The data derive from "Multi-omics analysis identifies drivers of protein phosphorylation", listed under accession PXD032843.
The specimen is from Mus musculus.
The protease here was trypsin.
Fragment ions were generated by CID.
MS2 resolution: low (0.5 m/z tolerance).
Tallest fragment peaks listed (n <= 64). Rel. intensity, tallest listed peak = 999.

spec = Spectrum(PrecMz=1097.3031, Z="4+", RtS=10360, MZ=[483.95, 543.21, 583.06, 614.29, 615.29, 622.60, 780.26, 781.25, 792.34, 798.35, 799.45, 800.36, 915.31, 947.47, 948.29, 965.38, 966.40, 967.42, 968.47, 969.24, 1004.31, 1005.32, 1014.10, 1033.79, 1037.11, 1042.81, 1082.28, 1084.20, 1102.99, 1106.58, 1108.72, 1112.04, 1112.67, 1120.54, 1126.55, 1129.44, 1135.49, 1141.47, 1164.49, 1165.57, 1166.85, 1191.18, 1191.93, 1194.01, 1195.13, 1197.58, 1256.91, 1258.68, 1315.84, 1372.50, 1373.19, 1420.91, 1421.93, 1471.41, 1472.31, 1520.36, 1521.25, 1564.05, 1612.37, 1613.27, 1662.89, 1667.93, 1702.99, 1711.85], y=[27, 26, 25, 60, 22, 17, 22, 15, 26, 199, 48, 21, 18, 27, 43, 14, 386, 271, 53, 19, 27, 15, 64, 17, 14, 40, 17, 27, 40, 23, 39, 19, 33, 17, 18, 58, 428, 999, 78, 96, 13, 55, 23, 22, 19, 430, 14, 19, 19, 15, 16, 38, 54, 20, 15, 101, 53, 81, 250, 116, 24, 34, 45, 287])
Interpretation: [TMT6plex]-LAEAPSPAPTPSPTPLEDFGLQTSASPGRLS[Phospho]PDFVEELR
Confidence: 45%
Other candidates: [TMT6plex]-LAEAPSPAPTPSPTPLEDFGLQTSAS[Phospho]PGRLSPDFVEELR (30%); [TMT6plex]-LAEAPSPAPTPSPTPLEDFGLQTS[Phospho]ASPGRLSPDFVEELR (5%)
Ion assignments for the leading candidate:
543.21  b3+
614.29  b4+
615.29  b4+ 13C
780.26  b6-H2O+
781.25  b6-H2O+ 13C
798.35  b6+
799.45  b6+ 13C
947.47  y25+++
966.40  b8+
967.42  b8+ 13C
1004.31  y8+
1005.32  y8+ 13C
1420.91  y25++